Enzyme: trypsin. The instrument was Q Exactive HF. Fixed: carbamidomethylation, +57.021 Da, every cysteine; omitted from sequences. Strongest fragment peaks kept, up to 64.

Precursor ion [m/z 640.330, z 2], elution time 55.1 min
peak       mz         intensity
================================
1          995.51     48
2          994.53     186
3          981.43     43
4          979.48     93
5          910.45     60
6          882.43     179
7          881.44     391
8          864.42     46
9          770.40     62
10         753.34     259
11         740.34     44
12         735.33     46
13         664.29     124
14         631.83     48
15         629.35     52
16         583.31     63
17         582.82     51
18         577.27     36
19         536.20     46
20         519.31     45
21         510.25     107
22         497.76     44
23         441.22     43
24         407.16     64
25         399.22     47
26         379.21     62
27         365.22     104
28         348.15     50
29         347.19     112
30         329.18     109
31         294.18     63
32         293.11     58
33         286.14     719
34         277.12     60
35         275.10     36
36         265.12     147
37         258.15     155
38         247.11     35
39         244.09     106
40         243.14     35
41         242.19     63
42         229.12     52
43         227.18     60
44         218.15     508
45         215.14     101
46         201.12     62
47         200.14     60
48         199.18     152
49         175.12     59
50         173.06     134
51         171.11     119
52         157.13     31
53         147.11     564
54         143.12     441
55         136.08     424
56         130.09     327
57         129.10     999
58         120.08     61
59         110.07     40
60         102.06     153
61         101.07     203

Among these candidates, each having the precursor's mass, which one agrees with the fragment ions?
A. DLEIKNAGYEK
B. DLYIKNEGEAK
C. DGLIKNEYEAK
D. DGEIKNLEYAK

Answer: C (DGLIKNEYEAK).

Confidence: 99%
Ion assignments:
y1-H2O 129.10
b3 286.14
y1 147.11
y2 218.15
int GL-CO 143.12
immonium Y 136.08
y7 881.44
y1-NH3 130.09
y6 753.34
y8 994.53
a3 258.15
immonium E 102.06
int LI-CO 199.18
int EY-CO 265.12
b2 173.06
int GL 171.11
y3 347.19
y3-H2O 329.18
y4 510.25
int NE 244.09
int NEY 407.16
int IK 242.19
y10^2 isotope 583.31
b7 770.40
y2-NH3 201.12
int LI 227.18
y2-H2O 200.14
int EY 293.11
y10^2 582.82
b4 399.22
int NEYE 536.20
y6-H2O 735.33
y8^2 497.76
y7^2 441.22
int EY-H2O 275.10